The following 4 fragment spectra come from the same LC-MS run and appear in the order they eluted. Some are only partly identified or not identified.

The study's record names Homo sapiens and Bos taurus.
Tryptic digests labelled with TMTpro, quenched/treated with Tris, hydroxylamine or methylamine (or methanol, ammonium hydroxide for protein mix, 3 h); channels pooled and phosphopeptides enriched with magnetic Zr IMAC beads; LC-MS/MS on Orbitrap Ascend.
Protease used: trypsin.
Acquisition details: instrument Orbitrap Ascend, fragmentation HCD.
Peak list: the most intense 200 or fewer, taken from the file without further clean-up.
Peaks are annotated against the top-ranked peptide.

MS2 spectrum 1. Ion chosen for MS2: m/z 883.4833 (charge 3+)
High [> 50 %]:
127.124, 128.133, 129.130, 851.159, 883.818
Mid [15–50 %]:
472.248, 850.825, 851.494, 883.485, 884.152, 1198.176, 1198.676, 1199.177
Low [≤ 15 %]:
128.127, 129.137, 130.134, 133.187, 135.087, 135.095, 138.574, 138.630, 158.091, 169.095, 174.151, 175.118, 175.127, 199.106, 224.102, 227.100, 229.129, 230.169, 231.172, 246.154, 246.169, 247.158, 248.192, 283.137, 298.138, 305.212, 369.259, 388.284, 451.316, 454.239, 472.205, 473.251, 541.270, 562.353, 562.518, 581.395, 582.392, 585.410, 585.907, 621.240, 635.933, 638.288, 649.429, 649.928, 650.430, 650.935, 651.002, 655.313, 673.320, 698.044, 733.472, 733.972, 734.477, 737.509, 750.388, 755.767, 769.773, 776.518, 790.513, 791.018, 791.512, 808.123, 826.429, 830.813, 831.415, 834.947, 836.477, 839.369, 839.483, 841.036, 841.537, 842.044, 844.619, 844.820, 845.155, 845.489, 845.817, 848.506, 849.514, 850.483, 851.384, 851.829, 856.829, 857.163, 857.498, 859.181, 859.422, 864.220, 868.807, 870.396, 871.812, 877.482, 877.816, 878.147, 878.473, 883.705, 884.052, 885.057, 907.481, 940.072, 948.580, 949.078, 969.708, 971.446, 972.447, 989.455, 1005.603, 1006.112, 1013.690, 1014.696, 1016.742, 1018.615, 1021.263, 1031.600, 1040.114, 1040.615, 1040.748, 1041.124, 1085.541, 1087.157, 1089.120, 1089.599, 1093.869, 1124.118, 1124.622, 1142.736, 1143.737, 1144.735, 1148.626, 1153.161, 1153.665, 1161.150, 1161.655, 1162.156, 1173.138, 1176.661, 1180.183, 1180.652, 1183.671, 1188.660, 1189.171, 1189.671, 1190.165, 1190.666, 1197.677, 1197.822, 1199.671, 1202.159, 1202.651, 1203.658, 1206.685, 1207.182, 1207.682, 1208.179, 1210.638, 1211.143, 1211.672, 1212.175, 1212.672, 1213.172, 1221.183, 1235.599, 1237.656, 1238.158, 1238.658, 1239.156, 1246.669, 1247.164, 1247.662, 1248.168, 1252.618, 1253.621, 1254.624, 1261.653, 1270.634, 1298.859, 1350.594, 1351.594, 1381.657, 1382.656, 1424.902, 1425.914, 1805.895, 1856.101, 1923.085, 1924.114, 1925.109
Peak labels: 175.12 -> y1, 246.15 -> y2, 472.25 -> y4, 1350.59 -> y12, 737.51 -> b1, 369.26 -> b1 2+, 585.41 -> b2 2+, 1298.86 -> b3, 649.93 -> b3 2+, 733.97 -> b5 2+, 790.51 -> b6 2+, 841.04 -> b7 2+, 948.58 -> b9 2+, 1005.60 -> b10 2+, 1202.16 -> b13 2+, 1237.66 -> b14 2+, 158.09 -> y1-NH3, 229.13 -> y2-NH3, 454.24 -> y4-H2O, 541.27 -> y5-H3PO4, 621.24 -> y5-H2O, 655.31 -> y6-H3PO4, 870.40 -> y8-H3PO4, 971.45 -> y9-H3PO4, 1252.62 -> y12-H3PO4, 1381.66 -> y13-H3PO4, 907.48 -> y14-H3PO4 2+, 940.07 -> b9-NH3 2+, 1040.11 -> b11-H3PO4 2+, 1153.16 -> b13-H3PO4 2+, 850.83 -> p-H3PO4 3+, 877.48 -> p-H2O 3+, 877.82 -> p-NH3 3+, 883.49 -> p 3+, 298.14 -> internal EPA, 305.21 -> cleaved tag, 127.12 -> reporter ion, 128.13 -> reporter ion, 128.13 -> reporter ion, 129.13 -> reporter ion, 129.14 -> reporter ion, 130.13 -> reporter ion, 247.16 -> y2 13C, 473.25 -> y4 13C, 585.91 -> b2 2+ 13C, 650.43 -> b3 2+ 13C, 650.94 -> b3 2+ 13C2, 734.48 -> b5 2+ 13C, 791.02 -> b6 2+ 13C, 841.54 -> b7 2+ 13C, 842.04 -> b7 2+ 13C2, 851.16 -> p-H3PO4 3+ 13C, 851.49 -> p-H3PO4 3+ 13C2, 851.83 -> p-H3PO4 3+ 13C3, 878.15 -> p-NH3 3+ 13C, 878.47 -> p-NH3 3+ 13C2, 883.82 -> p 3+ 13C, 884.15 -> p 3+ 13C2, 949.08 -> b9 2+ 13C, 972.45 -> y9-H3PO4 13C, 1006.11 -> b10 2+ 13C, 1040.62 -> b11-H3PO4 2+ 13C, 1041.12 -> b11-H3PO4 2+ 13C2, 1153.67 -> b13-H3PO4 2+ 13C, 1202.65 -> b13 2+ 13C, 1253.62 -> y12-H3PO4 13C, 1254.62 -> y12-H3PO4 13C2, 1351.59 -> y12 13C, 1382.66 -> y13-H3PO4 13C
Possible peptides:
#1 (tmtpro)-K(tmtpro)K(tmtpro)EPAITSQNS(ph)PEAR (confidence 0.98)
Chemical formula: C93[13C]21H194N25[15N]6O37P
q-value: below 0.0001
Organism: Homo sapiens
Order taken from the database: P4-A5, S8-Q9, P12-E13

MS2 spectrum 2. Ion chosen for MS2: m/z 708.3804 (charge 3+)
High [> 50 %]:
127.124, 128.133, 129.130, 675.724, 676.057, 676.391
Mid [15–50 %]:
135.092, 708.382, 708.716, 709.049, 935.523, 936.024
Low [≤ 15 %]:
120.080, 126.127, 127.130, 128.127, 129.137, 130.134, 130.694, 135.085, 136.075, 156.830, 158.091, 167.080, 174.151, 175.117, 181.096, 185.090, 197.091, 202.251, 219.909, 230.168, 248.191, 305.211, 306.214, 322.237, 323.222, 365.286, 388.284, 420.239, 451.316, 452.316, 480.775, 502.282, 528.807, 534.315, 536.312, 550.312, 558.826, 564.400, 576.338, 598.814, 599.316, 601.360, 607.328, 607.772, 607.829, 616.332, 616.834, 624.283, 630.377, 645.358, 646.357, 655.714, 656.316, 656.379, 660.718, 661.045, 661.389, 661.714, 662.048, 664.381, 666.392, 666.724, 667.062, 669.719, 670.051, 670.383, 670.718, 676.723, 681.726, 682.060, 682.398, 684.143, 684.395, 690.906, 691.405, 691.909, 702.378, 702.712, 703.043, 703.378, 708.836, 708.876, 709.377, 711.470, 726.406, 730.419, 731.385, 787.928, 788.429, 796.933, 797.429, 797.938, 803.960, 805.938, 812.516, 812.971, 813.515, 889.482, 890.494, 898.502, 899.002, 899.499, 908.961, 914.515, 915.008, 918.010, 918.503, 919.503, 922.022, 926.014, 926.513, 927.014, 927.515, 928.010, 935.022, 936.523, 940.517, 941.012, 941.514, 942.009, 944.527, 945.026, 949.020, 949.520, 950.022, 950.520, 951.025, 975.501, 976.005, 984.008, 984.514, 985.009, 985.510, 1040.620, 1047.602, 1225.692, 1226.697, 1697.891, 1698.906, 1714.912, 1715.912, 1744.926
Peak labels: 451.32 -> y1, 564.40 -> y2, 711.47 -> y3, 812.52 -> y4, 1040.62 -> y6, 690.91 -> y9 2+, 420.24 -> b1, 576.34 -> b2, 656.32 -> b8 2+, 645.36 -> b3-H3PO4, 607.33 -> b8-H3PO4 2+, 731.39 -> b10-H3PO4 2+, 787.93 -> b11-H3PO4 2+, 675.72 -> p-H3PO4 3+, 702.38 -> p-H2O 3+, 702.71 -> p-NH3 3+, 708.38 -> p 3+, 120.08 -> immonium F, 305.21 -> cleaved tag, 126.13 -> reporter ion, 127.12 -> reporter ion, 127.13 -> reporter ion, 128.13 -> reporter ion, 128.13 -> reporter ion, 129.13 -> reporter ion, 129.14 -> reporter ion, 130.13 -> reporter ion, 306.21 -> cleaved tag 13C, 452.32 -> y1 13C, 607.83 -> b8-H3PO4 2+ 13C, 646.36 -> b3-H3PO4 13C, 676.06 -> p-H3PO4 3+ 13C, 676.39 -> p-H3PO4 3+ 13C2, 676.72 -> p-H3PO4 3+ 13C3, 691.41 -> y9 2+ 13C, 691.91 -> y9 2+ 13C2, 703.04 -> p-NH3 3+ 13C, 703.38 -> p-NH3 3+ 13C2, 708.72 -> p 3+ 13C, 709.05 -> p 3+ 13C2, 709.38 -> p 3+ 13C3, 788.43 -> b11-H3PO4 2+ 13C, 813.52 -> y4 13C
Possible peptides:
#1 (tmtpro)-DRS(ph)PSRLDTFLK(tmtpro) (confidence 0.98)
Chemical formula: C78[13C]14H154N21[15N]4O29P
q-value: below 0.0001
Organism: Homo sapiens
Order taken from the database: P4-R6, L7-D8

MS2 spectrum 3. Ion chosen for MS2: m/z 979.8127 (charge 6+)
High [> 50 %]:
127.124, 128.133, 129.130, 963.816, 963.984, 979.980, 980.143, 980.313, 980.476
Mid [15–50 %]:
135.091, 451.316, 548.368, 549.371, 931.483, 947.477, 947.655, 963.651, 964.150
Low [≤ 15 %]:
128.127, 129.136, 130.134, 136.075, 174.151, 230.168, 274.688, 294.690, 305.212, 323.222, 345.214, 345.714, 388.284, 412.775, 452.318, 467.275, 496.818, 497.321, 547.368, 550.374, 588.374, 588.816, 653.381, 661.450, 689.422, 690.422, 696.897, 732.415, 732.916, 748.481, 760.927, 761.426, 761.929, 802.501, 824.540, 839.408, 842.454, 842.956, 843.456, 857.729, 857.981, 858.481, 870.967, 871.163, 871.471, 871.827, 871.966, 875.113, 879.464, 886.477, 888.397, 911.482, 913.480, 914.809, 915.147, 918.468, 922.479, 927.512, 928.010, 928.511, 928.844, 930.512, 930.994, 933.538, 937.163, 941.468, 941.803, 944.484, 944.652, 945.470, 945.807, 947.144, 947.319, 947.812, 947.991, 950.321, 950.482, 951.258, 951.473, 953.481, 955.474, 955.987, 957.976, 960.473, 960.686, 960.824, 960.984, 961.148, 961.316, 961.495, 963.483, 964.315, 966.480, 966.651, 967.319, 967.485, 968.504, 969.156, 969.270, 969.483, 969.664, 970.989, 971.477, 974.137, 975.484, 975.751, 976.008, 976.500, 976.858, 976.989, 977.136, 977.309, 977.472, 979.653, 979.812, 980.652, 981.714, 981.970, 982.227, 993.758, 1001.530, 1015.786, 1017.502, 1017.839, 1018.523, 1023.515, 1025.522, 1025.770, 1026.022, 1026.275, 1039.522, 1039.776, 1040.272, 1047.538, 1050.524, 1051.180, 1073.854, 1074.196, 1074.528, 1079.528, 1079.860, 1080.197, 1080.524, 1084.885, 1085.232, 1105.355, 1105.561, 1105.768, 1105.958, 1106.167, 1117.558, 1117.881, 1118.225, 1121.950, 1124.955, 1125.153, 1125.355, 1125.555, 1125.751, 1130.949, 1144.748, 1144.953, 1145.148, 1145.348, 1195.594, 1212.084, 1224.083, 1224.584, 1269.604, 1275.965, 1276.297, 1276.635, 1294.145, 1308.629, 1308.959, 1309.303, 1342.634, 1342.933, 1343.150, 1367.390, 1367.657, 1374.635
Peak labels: 451.32 -> y1, 588.37 -> y2, 294.69 -> y2 2+, 689.42 -> y3, 345.21 -> y3 2+, 802.50 -> y4, 933.54 -> y5, 467.28 -> y5 2+, 588.82 -> y7 2+, 888.40 -> y12 2+, 824.54 -> b2, 412.78 -> b2 2+, 496.82 -> b4 2+, 653.38 -> b7 2+, 696.90 -> b8 2+, 732.42 -> b9 2+, 760.93 -> b10 2+, 842.45 -> b11 2+, 870.97 -> b12 2+, 927.51 -> b13 2+, 871.16 -> b17 3+, 839.41 -> y12-H3PO4 2+, 963.48 -> p-H3PO4 6+, 979.81 -> p 6+, 930.51 -> internal PLK(tmtpro)DGD, 136.08 -> immonium Y, 305.21 -> cleaved tag, 127.12 -> reporter ion, 128.13 -> reporter ion, 128.13 -> reporter ion, 129.13 -> reporter ion, 129.14 -> reporter ion, 130.13 -> reporter ion, 345.71 -> y3 2+ 13C, 452.32 -> y1 13C, 497.32 -> b4 2+ 13C, 690.42 -> y3 13C, 732.92 -> b9 2+ 13C, 761.43 -> b10 2+ 13C, 761.93 -> b10 2+ 13C2, 842.96 -> b11 2+ 13C, 843.46 -> b11 2+ 13C2, 871.47 -> b12 2+ 13C, 871.97 -> b12 2+ 13C2, 928.01 -> b13 2+ 13C, 928.51 -> b13 2+ 13C2, 963.65 -> p-H3PO4 6+ 13C, 963.82 -> p-H3PO4 6+ 13C2, 963.98 -> p-H3PO4 6+ 13C3, 979.98 -> p 6+ 13C, 980.14 -> p 6+ 13C2, 980.31 -> p 6+ 13C3
Possible peptides:
#1 (tmtpro)-SK(tmtpro)PAPSESAGYGIPLK(tmtpro)DGDEK(tmtpro)T(ph)DEEAEGPYS(ph)DNEMLTHK(tmtpro) (confidence 0.80)
#2 (tmtpro)-SK(tmtpro)PAPSESAGYGIPLK(tmtpro)DGDEK(tmtpro)T(ph)DEEAEGPY(ph)SDNEMLTHK(tmtpro) (confidence 0.05)
These differ only in where the modification sits.
Organism: Homo sapiens

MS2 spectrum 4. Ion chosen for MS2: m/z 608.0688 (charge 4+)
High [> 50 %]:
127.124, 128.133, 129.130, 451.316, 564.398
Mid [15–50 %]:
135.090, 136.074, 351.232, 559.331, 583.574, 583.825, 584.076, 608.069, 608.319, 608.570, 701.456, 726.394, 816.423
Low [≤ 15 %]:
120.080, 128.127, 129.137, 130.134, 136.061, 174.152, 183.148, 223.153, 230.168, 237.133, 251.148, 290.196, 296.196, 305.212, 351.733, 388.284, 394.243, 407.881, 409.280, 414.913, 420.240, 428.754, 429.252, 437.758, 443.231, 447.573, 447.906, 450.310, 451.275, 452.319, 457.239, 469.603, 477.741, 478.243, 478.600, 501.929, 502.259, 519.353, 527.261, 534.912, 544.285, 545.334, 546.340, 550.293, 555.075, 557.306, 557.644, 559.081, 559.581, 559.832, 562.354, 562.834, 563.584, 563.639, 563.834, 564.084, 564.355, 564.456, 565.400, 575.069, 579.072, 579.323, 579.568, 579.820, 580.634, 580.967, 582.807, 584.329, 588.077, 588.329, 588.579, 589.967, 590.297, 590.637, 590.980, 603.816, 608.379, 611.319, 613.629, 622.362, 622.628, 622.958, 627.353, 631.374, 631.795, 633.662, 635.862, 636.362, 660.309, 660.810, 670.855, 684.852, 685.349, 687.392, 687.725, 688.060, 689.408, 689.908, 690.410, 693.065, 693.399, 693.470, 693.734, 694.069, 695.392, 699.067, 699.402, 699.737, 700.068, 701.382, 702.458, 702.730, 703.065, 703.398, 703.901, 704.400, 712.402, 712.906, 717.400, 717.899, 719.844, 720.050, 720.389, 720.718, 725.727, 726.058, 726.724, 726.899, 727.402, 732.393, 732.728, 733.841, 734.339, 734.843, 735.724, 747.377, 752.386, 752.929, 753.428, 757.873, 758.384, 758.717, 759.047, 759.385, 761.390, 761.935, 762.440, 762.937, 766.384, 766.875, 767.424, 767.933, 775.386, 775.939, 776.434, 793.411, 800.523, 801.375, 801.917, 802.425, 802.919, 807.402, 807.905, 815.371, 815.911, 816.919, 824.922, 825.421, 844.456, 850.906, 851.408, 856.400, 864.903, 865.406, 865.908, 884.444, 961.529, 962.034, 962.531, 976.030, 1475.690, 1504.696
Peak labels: 451.32 -> y1, 564.40 -> y2, 701.46 -> y3, 351.23 -> y3 2+, 800.52 -> y4, 689.41 -> y9 2+, 562.35 -> b2, 443.23 -> b4 2+, 631.80 -> b7 2+, 660.31 -> b8 2+, 733.84 -> b9 2+, 815.37 -> b10 2+, 864.90 -> b11 2+, 622.63 -> b12 3+, 545.33 -> b2-NH3, 631.37 -> b3-H3PO4, 394.24 -> b4-H3PO4 2+, 477.74 -> b5-H3PO4 2+, 582.81 -> b7-H3PO4 2+, 611.32 -> b8-H3PO4 2+, 684.85 -> b9-H3PO4 2+, 766.38 -> b10-H3PO4 2+, 815.91 -> b11-H3PO4 2+, 884.44 -> b12-H3PO4 2+, 583.57 -> p-H3PO4 4+, 603.82 -> p-NH3 4+, 608.07 -> p 4+, 223.15 -> internal HL-CO, 237.13 -> internal VH, 251.15 -> internal HL, 120.08 -> immonium F, 136.07 -> immonium Y, 305.21 -> cleaved tag, 127.12 -> reporter ion, 128.13 -> reporter ion, 128.13 -> reporter ion, 129.13 -> reporter ion, 129.14 -> reporter ion, 130.13 -> reporter ion, 351.73 -> y3 2+ 13C, 452.32 -> y1 13C, 478.24 -> b5-H3PO4 2+ 13C, 565.40 -> y2 13C, 583.83 -> p-H3PO4 4+ 13C, 584.08 -> p-H3PO4 4+ 13C2, 584.33 -> p-H3PO4 4+ 13C3, 608.32 -> p 4+ 13C, 608.57 -> p 4+ 13C2, 622.96 -> b12 3+ 13C, 660.81 -> b8 2+ 13C, 685.35 -> b9-H3PO4 2+ 13C, 689.91 -> y9 2+ 13C, 690.41 -> y9 2+ 13C2, 702.46 -> y3 13C, 734.34 -> b9 2+ 13C, 734.84 -> b9 2+ 13C2, 865.41 -> b11 2+ 13C, 865.91 -> b11 2+ 13C2
Possible peptides:
#1 (tmtpro)-TRS(ph)RS(ph)PLGFYVHLK(tmtpro) (confidence 0.55)
#2 (tmtpro)-T(ph)RSRS(ph)PLGFYVHLK(tmtpro) (confidence 0.45)
These differ only in where the modification sits.
Organism: Homo sapiens